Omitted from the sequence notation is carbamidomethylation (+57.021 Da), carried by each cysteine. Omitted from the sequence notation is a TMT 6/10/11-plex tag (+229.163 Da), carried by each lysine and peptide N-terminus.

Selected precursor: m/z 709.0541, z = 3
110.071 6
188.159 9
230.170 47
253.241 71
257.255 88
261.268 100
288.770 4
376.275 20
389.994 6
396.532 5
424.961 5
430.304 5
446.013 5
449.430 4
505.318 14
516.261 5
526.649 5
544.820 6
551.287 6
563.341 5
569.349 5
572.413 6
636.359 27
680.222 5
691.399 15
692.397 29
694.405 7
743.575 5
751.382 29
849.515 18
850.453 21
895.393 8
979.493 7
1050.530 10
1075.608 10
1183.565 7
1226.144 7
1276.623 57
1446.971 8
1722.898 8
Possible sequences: {"KFDPEAEVDMEK": 0.99}
Mods: only the fixed ones; Theoretical neutral mass: 2124.1381 Da; Intensity explained: 37%; Bond coverage: 8 of 11; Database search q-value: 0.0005; Order not fixed by the main ion series: K1-D3, P4-E5
Labelled peaks: 230.170 tag ion, 376.275 y1, 505.318 y2, 636.359 y3, 751.382 y4, 849.515 b3, 850.453 y5, 979.493 y6, 1050.530 y7, 1075.608 b5, 1276.623 y9

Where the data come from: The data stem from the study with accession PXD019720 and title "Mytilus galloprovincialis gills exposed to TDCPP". The biological source of the sample is Mytilus galloprovincialis. Recorded for this sample: run type: fraction series; material: gills; mixed conditions: control, solvent control (acetone) and TDCPP 10 µg/L at 7 and 28 days; extract: high pH reversed-phase peptide fraction; fraction: fraction 3. Cleaved with trypsin. Spectrometer: LTQ Orbitrap Elite.